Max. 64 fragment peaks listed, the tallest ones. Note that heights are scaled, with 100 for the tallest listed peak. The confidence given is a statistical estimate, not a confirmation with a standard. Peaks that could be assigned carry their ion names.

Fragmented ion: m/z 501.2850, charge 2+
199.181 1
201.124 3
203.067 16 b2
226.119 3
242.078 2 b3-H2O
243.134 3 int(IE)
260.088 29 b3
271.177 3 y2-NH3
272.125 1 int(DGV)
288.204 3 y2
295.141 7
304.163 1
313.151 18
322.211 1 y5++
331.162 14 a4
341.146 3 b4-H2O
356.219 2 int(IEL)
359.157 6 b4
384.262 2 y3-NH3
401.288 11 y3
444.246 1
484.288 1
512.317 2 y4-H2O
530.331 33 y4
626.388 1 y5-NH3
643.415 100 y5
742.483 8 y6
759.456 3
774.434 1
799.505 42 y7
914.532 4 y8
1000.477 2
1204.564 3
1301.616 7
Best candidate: SDGVIELLR (very high, 99%)
Elemental formula: C43H76N12O15 | Calculated mass: 1000.5553 Da | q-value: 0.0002 | Protein match: Acetyl-CoA carboxylase, mitochondrial (HFA1, P32874) | Position in protein: 813-821 | Organism: Saccharomyces cerevisiae | Observed mass: 1000.555 Da | Residues the ladder does not order: L8-R9

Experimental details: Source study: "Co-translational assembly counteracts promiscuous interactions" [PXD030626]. The biological material was derived from Saccharomyces cerevisiae. Enzyme: trypsin. The experiment used Orbitrap Fusion Lumos as its mass spectrometer. Note that fragments of known charge are reported as if singly charged.